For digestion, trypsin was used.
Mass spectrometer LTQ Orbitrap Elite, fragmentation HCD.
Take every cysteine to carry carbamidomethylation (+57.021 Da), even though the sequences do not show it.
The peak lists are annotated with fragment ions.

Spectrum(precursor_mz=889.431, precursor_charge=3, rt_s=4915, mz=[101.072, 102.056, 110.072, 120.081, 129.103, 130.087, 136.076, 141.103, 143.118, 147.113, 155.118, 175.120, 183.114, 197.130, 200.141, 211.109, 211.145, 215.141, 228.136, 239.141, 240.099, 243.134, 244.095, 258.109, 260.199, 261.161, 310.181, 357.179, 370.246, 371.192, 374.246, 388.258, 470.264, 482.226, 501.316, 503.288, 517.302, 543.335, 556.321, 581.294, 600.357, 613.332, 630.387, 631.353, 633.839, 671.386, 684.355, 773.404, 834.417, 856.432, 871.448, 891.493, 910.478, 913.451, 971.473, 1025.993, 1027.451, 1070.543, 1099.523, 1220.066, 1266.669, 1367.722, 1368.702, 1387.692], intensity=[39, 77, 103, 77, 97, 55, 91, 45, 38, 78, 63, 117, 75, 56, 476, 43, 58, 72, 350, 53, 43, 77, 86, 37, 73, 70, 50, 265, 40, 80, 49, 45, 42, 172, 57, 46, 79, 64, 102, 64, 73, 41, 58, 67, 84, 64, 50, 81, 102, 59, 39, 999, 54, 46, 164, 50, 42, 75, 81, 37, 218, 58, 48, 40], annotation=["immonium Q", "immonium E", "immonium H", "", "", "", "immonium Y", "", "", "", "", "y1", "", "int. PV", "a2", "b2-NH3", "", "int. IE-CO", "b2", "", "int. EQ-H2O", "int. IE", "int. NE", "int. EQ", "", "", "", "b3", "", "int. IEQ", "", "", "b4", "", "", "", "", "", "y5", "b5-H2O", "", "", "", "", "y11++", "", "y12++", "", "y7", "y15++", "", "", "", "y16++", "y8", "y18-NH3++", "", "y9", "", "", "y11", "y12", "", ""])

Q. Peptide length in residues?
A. 23 amino acid residues.

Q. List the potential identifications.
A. NIEIEQNNTNETPVVHYDLNGPR (90%)

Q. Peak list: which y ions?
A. y1, y5, y7, y8, y9, y11, y12, y15 and y16.

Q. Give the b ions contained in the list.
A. b2, b3 and b4.

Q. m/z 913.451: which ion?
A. At m/z 913.451: y16++, corresponding to the last 16 residues (NTNETPVVHYDLNGPR), charge 2+.

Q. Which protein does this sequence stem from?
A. NADPH--cytochrome P450 reductase (NCP1, A0A1D8PLR7), residues 481 to 503.